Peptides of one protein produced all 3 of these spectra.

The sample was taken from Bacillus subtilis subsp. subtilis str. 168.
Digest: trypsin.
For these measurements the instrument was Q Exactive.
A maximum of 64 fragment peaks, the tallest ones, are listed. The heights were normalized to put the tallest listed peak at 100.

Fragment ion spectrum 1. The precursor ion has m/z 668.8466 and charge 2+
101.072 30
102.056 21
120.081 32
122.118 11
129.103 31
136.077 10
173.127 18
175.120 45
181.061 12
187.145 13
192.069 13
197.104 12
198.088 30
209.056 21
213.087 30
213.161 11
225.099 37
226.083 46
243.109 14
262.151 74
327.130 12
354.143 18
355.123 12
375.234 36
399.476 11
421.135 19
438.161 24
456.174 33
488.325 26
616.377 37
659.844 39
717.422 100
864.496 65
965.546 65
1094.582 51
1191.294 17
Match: QNETFTQLISR, probability 0.99
Fragment assignments: 101.072: a1, 102.056: immonium E, 120.081: immonium F, 175.120: y1, 225.099: b2-H2O, 226.083: b2-NH3, 243.109: b2, 262.151: y2, 354.143: b3-H2O, 355.123: b3-NH3, 375.234: y3, 456.174: b4-NH3, 488.325: y4, 616.377: y5, 659.844: precursor-H2O 2+, 717.422: y6, 864.496: y7, 965.546: y8, 1094.582: y9

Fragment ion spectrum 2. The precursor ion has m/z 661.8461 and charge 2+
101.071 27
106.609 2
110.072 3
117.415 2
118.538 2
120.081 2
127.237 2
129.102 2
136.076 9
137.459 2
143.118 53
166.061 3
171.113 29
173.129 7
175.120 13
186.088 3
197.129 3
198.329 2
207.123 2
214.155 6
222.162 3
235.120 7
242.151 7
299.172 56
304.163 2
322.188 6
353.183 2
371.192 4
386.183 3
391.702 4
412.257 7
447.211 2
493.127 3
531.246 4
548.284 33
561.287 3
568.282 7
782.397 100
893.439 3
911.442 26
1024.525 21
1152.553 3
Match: GIQLEPHPFER, probability 0.99
Fragment assignments: 101.071: immonium Q, 110.072: immonium H, 120.081: immonium F, 143.118: a2, 171.113: b2, 175.120: y1, 207.123: PH-CO internal, 214.155: IQ-CO internal, 235.120: PH internal, 242.151: IQ internal, 299.172: b3, 304.163: y2, 353.183: QLE-H2O internal, 371.192: QLE internal, 391.702: y6 2+, 412.257: b4, 548.284: y4, 568.282: y9-NH3 2+, 782.397: y6, 911.442: y7, 1024.525: y8

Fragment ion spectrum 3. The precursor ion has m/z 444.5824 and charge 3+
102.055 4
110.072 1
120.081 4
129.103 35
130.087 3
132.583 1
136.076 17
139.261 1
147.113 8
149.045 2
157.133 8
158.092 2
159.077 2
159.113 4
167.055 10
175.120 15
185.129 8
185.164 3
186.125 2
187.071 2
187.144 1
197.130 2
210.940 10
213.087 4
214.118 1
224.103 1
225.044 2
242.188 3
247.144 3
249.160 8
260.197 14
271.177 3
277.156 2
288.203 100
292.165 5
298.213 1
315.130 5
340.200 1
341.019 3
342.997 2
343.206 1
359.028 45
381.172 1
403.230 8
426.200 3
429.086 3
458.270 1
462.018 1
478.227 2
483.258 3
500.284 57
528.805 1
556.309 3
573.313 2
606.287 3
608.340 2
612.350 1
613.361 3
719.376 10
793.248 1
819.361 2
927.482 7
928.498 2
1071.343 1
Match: IYKGEQLPDLR, probability 0.99
Fragment assignments: 102.055: immonium E, 136.076: immonium Y, 158.092: y1-NH3, 159.077: GE-CO internal, 175.120: y1, 186.125: KG internal, 187.071: GE internal, 213.087: PD internal, 249.160: a2, 271.177: y2-NH3, 277.156: b2, 288.203: y2, 292.165: YK internal, 315.130: GEQ internal, 403.230: y3, 478.227: YKGE internal, 483.258: y4-NH3, 500.284: y4, 573.313: b5-H2O, 613.361: y5, 719.376: b6, 927.482: y8

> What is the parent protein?
Surfactin synthase subunit 1 (srfAA, P27206).